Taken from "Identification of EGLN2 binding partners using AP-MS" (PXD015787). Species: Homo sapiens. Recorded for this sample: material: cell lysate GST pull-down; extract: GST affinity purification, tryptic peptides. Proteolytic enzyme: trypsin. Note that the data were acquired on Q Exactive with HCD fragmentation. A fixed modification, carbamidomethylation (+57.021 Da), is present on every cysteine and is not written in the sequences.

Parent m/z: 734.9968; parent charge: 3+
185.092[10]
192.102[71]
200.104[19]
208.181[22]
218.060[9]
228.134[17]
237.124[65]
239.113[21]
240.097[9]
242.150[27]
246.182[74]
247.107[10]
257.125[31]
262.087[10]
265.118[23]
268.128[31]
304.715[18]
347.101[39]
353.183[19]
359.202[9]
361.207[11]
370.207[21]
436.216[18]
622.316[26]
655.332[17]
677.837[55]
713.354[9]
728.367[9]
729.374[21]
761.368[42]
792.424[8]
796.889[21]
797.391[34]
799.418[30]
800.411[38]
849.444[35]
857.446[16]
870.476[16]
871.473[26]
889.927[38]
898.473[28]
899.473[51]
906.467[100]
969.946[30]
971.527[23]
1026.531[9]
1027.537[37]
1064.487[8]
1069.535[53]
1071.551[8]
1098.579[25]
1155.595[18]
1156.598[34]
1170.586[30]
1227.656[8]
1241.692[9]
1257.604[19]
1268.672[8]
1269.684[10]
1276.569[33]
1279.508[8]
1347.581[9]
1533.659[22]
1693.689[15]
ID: YTCGEAPDYDRSQWLDVK, 0.90
PTMs: only the fixed ones | Chemical formula: C96H139N25O33S | Theoretical neutral mass: 2201.9688 Da | Bonds covered: 7 of 17 | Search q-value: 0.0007 | Protein: Glutathione S-transferase Mu 3 (GSTM3, P21266) | Protein positions: 37-54 | Stretches of unproven order: Y1-T2, G4-E5, P7-D8, Y9-L15, V17-K18
Assigned peaks:
185.092[10] none
192.102[71] none
200.104[19] none
208.181[22] none
218.060[9] none
228.134[17] none
237.124[65] a2
239.113[21] none
240.097[9] none
242.150[27] none
246.182[74] y2
247.107[10] b2-H2O
257.125[31] none
262.087[10] none
265.118[23] b2
268.128[31] none
304.715[18] none
347.101[39] int CGE
353.183[19] none
359.202[9] none
361.207[11] y3
370.207[21] none
436.216[18] none
622.316[26] none
655.332[17] y10++
677.837[55] none
713.354[9] none
728.367[9] none
729.374[21] none
761.368[42] y12++
792.424[8] none
796.889[21] y13++
797.391[34] y13++ isotope
799.418[30] none
800.411[38] none
849.444[35] none
857.446[16] y7-H2O
870.476[16] none
871.473[26] none
889.927[38] y15++
898.473[28] none
899.473[51] none
906.467[100] none
969.946[30] y16++
971.527[23] none
1026.531[9] none
1027.537[37] none
1064.487[8] none
1069.535[53] none
1071.551[8] none
1098.579[25] none
1155.595[18] none
1156.598[34] none
1170.586[30] none
1227.656[8] none
1241.692[9] none
1257.604[19] none
1268.672[8] none
1269.684[10] none
1276.569[33] none
1279.508[8] none
1347.581[9] none
1533.659[22] none
1693.689[15] none